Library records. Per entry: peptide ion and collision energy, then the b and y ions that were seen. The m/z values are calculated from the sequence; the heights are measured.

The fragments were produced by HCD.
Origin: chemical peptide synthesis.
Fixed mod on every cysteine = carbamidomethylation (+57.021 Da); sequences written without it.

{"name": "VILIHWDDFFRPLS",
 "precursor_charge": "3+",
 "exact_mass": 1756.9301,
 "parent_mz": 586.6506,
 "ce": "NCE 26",
 "mass": [106.050, 110.071, 213.160, 310.182, 316.187, 326.244, 383.716, 439.250, 439.328, 472.288, 496.764, 570.298, 576.387, 591.783, 619.356, 660.312, 716.854, 721.883, 766.425, 770.409, 773.396, 826.951, 829.938, 877.493, 881.452, 992.520, 996.479, 1139.588, 1182.558, 1319.617],
 "i": [1, 1, 20, 1, 3, 2, 1, 1, 1, 3, 1, 1, 1, 1, 6, 26, 11, 2, 3, 1, 100, 2, 21, 1, 2, 2, 3, 1, 5, 1],
 "ann": ["y1", "imm(H)", "b2", "y5^2", "y3", "b3", "y6^2", "b7^2", "b4", "y4", "b8^2", "b9^2", "b5", "y9^2", "y5", "y10^2", "y11^2", "b11^2", "y6", "b12^2", "y12^2", "b13^2", "y13^2", "b7", "y7", "b8", "y8", "b9", "y9", "y10"]}

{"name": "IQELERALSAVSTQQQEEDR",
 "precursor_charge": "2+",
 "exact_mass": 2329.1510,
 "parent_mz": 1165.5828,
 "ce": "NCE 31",
 "mass": [175.119, 290.146, 371.193, 419.188, 484.277, 769.420, 859.427, 953.541, 980.490, 1045.011, 1120.487, 1210.679, 1290.592, 1377.624, 1561.745, 1654.876],
 "i": [100, 31, 18, 13, 8, 20, 43, 9, 31, 14, 25, 19, 15, 24, 15, 12],
 "ann": ["y1", "y2", "b3", "y3", "b4", "b6", "y15^2", "b8", "y17^2", "y18^2", "y9", "b11", "y11", "y12", "y14", "b15"]}

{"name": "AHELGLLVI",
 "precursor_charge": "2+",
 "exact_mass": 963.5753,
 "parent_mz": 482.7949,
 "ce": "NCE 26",
 "mass": [132.102, 209.103, 231.170, 311.171, 338.146, 367.713, 417.248, 451.230, 508.251, 621.336, 734.420, 833.488],
 "i": [31, 1, 23, 1, 3, 6, 2, 3, 5, 42, 100, 32],
 "ann": ["y1", "b2", "y2", "b6^2", "b3", "b7^2", "b8^2", "b4", "b5", "b6", "b7", "b8"]}

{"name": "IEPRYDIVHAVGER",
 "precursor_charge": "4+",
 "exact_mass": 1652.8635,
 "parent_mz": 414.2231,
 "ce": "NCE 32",
 "mass": [175.119, 243.134, 304.162, 334.677, 361.183, 384.212, 440.754, 460.251, 471.253, 514.267, 531.289, 579.799, 647.351, 668.347, 767.416, 774.378],
 "i": [21, 11, 1, 51, 22, 4, 4, 53, 47, 13, 100, 1, 1, 43, 3, 13],
 "ann": ["y1", "b2", "y2", "y6^2", "y3", "y7^2", "y8^2", "y4", "y12^3", "y13^3", "y5", "y10^2", "b11^2", "y6", "y7", "b6"]}

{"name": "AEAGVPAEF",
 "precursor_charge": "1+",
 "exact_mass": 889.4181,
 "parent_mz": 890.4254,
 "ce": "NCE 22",
 "mass": [166.086, 201.087, 272.124, 295.129, 329.146, 366.166, 428.214, 463.219, 525.267, 562.287, 596.304, 619.309, 690.346, 725.346, 819.388],
 "i": [1, 1, 1, 2, 3, 1, 12, 100, 2, 1, 3, 1, 2, 5, 1],
 "ann": ["y1", "b2", "b3", "y2", "b4", "y3", "b5", "y4", "b6", "y5", "b7", "y6", "y7", "b8", "y8"]}

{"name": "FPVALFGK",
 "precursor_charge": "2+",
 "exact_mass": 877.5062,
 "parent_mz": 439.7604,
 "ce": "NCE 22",
 "mass": [147.113, 204.134, 245.128, 268.166, 317.700, 344.197, 351.203, 366.226, 415.234, 464.287, 528.318, 535.324, 634.392, 731.445],
 "i": [1, 2, 14, 1, 3, 4, 3, 100, 2, 5, 2, 13, 32, 17],
 "ann": ["y1", "y2", "b2", "y5^2", "y6^2", "b3", "y3", "y7^2", "b4", "y4", "b5", "y5", "y6", "y7"]}